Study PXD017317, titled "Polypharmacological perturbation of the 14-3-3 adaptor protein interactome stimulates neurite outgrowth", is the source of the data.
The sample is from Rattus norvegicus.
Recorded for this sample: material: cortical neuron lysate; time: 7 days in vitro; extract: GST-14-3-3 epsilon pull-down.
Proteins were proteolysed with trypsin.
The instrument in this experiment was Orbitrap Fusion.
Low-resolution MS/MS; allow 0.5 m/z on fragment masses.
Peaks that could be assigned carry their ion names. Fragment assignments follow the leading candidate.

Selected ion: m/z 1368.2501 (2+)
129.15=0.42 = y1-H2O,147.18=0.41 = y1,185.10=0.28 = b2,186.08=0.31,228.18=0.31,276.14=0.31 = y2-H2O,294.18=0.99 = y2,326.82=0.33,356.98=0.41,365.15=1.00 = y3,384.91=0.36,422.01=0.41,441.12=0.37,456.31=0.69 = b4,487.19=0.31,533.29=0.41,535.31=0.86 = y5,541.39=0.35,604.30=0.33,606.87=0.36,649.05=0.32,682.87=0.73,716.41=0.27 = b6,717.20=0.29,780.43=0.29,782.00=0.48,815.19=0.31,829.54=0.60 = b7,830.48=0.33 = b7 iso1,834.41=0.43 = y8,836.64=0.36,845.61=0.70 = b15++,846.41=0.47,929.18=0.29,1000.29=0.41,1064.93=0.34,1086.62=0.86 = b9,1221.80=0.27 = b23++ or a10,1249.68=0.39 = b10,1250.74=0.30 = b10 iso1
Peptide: ALRDFLLQEYGGLNVLVNNAGIAFK, probability 0.99
Theoretical neutral mass: 2734.4806 Da; Mass error: +1.8 ppm; Precursor neutral mass: 2734.486 Da; Residues the ladder does not order: A1-L2, R3-D4, F5-L6, Q8-E9, G11-V15, L16-V17, N18-A20, G21-I22